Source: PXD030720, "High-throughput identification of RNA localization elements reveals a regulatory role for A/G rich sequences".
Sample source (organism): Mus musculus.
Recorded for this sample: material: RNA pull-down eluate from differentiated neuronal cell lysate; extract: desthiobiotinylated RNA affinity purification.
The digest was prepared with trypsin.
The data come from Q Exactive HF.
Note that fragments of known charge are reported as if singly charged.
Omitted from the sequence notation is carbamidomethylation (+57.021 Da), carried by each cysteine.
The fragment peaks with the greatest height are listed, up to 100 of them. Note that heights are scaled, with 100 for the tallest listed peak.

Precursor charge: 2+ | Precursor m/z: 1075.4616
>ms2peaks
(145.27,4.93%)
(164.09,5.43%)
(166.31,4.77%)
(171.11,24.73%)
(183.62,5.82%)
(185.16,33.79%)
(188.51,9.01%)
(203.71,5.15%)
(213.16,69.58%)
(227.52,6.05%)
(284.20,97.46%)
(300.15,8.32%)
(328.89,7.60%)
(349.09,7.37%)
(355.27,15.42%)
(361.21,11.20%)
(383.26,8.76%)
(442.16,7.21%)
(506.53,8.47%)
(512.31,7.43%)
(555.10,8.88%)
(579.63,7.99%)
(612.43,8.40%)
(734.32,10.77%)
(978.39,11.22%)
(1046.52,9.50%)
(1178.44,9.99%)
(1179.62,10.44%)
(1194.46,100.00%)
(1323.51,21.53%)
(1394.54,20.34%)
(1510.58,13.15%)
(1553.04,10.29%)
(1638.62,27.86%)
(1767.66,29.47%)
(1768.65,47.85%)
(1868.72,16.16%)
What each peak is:
y3 +DVK 361.21
y6 +DEE 734.32
y8 +DE 978.39
y10 +SE 1194.46
y11 +E 1323.51
y12 +A 1394.54
y14 +ED 1638.62
y15 +E 1767.66
b2 +LV 213.16
b3 +A 284.20
b4 +V 383.26
b5 +E 512.31
a2 185.16
a4 355.27
int. VA 171.11
int. AVE 300.15
y15 iso1 1768.65
Proposed peptide: LVAVEEDAESEDEDEEDVK
ID confidence: very high, 99%
Mods: none
Calculated monoisotopic mass: 2148.9070 Da
Error: +0.8 ppm
Cleavages seen: 10 of 18
From protein: Nucleophosmin (Npm1, Q61937)
Taxon: Mus musculus
Specificity: one end was not made by the enzyme